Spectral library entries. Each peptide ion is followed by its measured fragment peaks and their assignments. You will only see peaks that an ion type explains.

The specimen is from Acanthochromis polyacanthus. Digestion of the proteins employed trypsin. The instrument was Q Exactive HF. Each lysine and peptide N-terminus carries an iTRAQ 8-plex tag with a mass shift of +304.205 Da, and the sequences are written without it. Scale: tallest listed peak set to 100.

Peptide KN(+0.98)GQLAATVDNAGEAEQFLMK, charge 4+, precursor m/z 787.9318
-----
1099.596 ... 6 "y6+";
990.036 ... 9 "b14++";
970.567 ... 9 "y5+";
953.540 ... 8 "y5-NH3+";
925.504 ... 8 "b13++";
896.996 ... 9 "b12++";
861.490 ... 15 "b11++";
852.531 ... 34 "b2+";
842.508 ... 34 "y4+";
804.461 ... 22 "b10++";
746.944 ... 6 "b9++";
737.944 ... 6 "b9-H2O++";
737.511 ... 15 "b1+";
697.423 ... 14 "b8++";
695.440 ... 54 "y3+";
688.411 ... 14 "b8-H2O++";
646.891 ... 18 "b7++";
611.366 ... 12 "b6++";
582.357 ... 100 "y2+";
575.851 ... 7 "b5++";
451.316 ... 100 "y1+";
426.772 ... 10 "b2++";
329.145 ... 19 "int(VDN)";
305.210 ... 19 "intact tag";
276.135 ... 7 "int(QF)";
258.108 ... 28 "int(EQ)";
248.140 ... 8 "int(QF-CO)";
240.097 ... 19 "int(EQ-H2O)";
230.076 ... 6 "int(DN)";
201.087 ... 37 "int(EA)";
187.072 ... 21 "int(GE)";
186.088 ... 6 "int(GQ)";
173.092 ... 10 "int(AT)";
129.066 ... 12 "int(AG)";
102.055 ... 22 "imm E";
101.071 ... 19 "imm Q"
-----
Estimated probability: 99%

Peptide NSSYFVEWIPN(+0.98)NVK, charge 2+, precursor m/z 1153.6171
-----
1533.804 ... 6 "y10-NH3+";
1430.723 ... 27 "b9+";
1317.641 ... 35 "b8+";
1304.703 ... 4 "y8+";
1289.641 ... 15 "a8+";
1175.658 ... 4 "y7+";
1131.559 ... 67 "b7+";
1103.568 ... 5 "a7+";
1002.518 ... 38 "b6+";
989.595 ... 6 "y6+";
974.517 ... 7 "a6+";
903.448 ... 53 "b5+";
876.507 ... 100 "y5+";
779.456 ... 17 "y4+";
756.380 ... 33 "b4+";
738.370 ... 13 "b4-H2O+";
728.384 ... 13 "a4+";
664.427 ... 67 "y3+";
647.402 ... 5 "y3-NH3+";
593.317 ... 20 "b3+";
575.305 ... 14 "b3-H2O+";
565.324 ... 6 "a3+";
550.383 ... 20 "y2+";
506.284 ... 18 "b2+";
488.274 ... 6 "b2-H2O+";
478.288 ... 7 "a2+";
451.315 ... 68 "y1+";
426.198 ... 7 "int(PN(+0.98)NV)";
419.253 ... 46 "b1+";
327.129 ... 9 "int(PN(+0.98)N)";
305.211 ... 18 "intact tag";
159.091 ... 15 "imm W";
136.076 ... 7 "imm Y"
-----
Estimated probability: 99%